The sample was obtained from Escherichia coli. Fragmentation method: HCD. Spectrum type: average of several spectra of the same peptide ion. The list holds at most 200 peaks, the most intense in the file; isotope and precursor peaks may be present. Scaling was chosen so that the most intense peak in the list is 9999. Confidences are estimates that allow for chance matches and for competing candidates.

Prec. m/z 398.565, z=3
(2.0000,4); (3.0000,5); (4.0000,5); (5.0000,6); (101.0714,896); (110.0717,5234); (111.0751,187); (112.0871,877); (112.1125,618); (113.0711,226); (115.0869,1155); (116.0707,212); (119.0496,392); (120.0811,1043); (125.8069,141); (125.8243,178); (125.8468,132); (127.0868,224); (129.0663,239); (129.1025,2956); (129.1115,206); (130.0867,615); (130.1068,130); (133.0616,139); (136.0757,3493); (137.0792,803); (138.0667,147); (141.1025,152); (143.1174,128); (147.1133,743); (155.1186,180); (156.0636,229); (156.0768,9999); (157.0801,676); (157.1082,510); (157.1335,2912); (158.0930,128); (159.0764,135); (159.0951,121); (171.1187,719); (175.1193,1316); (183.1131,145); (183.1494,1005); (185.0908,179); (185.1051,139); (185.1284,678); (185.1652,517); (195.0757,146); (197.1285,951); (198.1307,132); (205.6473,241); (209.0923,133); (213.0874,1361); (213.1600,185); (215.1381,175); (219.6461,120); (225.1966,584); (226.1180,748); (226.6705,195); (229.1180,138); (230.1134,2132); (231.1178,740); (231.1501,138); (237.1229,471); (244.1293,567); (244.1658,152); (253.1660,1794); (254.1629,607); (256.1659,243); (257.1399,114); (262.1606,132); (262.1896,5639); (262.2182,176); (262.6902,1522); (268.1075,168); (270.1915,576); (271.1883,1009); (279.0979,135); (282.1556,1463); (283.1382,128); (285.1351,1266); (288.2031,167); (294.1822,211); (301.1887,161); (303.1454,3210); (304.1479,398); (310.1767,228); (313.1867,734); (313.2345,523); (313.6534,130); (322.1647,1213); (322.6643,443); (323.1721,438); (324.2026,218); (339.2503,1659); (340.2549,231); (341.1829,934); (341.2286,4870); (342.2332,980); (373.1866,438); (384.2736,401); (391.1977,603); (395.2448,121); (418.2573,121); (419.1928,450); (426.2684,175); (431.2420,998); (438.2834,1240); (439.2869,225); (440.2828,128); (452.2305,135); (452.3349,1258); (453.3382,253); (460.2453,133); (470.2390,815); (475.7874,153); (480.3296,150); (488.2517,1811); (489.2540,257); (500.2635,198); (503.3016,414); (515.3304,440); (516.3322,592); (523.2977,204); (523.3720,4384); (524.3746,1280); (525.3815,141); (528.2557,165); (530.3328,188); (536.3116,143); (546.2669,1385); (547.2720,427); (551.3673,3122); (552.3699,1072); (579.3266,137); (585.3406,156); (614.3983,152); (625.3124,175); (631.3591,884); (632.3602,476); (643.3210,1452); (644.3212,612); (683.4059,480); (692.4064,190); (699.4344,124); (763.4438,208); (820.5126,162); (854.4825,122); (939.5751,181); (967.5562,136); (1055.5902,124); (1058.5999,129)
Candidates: {"ALRPLPDKFH": "99%"}
Elemental formula: C56H88N16O13 | Monoisotopic mass: 1192.6717 Da | Explained intensity: 54% | Cleavages seen: 8 of 9
Assigned peaks: Imm-H 110.0717, Imm-H M+1 111.0751, Imm-R-NH3 112.0871, Imm-F 120.0811, Imm-R 129.1115, y1-H2O 138.0667, y1 156.0768, y1 M+1 157.0801, a2 157.1335, b3 2+ 171.1187, int(PD-CO) 185.0908, b2 185.1284, int(PD) 213.0874, b4 2+ 219.6461, int(DK) 244.1293, int(RP) 254.1629, int(LR) 270.1915, y2-H2O 285.1351, y2 303.1454, y2 M+1 304.1479, a3 313.2345, y5-NH3 2+ 313.6534, y5 2+ 322.1647, y5 2+ M+1 322.6643, b3-NH3 324.2026, int(PDK) 341.1829, b3 341.2286, b3 M+1 342.2332, int(DKF) 391.1977, y3 431.2420, b4 438.2834, b4 M+1 439.2869, b4 M+2 440.2828, int(LRPL) 480.3296, int(PDKF) 488.2517, int(PDKF) M+1 489.2540, a5 523.3720, a5 M+1 524.3746, a5 M+2 525.3815, y4-H2O 528.2557, y4 546.2669, y4 M+1 547.2720, b5 551.3673, b5 M+1 552.3699, y5-H2O 625.3124, y5 643.3210, y5 M+1 644.3212, b7 763.4438